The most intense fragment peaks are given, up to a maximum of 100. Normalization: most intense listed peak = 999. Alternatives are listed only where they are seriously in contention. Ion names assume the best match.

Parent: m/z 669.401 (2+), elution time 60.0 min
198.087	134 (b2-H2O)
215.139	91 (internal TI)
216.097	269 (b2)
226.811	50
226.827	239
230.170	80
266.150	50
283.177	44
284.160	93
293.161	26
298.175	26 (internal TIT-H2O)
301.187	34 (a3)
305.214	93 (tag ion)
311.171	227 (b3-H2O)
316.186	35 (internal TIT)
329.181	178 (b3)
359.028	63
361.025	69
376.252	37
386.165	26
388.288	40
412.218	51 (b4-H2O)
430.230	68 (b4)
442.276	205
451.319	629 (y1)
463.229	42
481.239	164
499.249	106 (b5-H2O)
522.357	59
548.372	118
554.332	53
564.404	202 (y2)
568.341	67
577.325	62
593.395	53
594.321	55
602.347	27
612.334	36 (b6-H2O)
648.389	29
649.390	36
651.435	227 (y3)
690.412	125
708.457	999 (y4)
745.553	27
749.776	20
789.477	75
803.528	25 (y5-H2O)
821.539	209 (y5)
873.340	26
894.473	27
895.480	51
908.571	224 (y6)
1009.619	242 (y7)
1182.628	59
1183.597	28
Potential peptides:
* NTITSIGSLK[TMTpro], probability 0.99
PTMs: a TMTpro tag on K10 | Calculated monoisotopic mass: 1336.7887 Da | Share of listed intensity explained: 65% | Bonds covered: 8 of 9 | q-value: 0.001 | Protein: Glutamine amidotransferase (B9G79_01210, A0A1Z3N468) | Species: Bdellovibrio bacteriovorus | Observed mass: 1336.787 Da | Residues whose order the peaks leave open: N1-T2

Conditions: Protein digestion was performed with trypsin. These spectra were measured on Orbitrap Fusion Lumos.